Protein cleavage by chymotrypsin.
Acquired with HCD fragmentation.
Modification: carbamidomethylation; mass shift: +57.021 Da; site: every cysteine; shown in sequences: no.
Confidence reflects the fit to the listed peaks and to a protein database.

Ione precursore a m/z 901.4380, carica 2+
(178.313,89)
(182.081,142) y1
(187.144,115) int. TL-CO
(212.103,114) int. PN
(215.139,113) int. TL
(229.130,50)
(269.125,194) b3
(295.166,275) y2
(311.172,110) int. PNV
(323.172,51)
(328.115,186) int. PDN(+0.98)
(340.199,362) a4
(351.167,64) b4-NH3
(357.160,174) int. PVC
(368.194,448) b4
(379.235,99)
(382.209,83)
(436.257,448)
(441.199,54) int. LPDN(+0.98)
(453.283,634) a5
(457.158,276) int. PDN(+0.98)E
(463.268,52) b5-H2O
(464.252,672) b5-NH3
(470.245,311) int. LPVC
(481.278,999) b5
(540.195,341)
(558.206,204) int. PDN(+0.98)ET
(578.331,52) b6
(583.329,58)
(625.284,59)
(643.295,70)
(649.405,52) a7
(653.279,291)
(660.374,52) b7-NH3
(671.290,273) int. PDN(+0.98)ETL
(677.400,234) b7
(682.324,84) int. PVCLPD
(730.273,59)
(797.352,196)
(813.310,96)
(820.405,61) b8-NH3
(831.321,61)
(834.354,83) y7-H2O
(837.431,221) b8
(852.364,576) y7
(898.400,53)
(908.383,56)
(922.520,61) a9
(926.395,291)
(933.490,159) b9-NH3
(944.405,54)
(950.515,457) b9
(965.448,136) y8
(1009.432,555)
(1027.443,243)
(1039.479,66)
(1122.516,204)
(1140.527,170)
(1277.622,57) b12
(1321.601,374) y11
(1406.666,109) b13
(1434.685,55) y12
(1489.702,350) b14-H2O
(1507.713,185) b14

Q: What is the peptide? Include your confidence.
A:
1) GPNVLPVCLPDN(+0.98)ETLY 95%

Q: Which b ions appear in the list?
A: b3, b4, b5, b6, b7, b8, b9, b12, b13 and b14.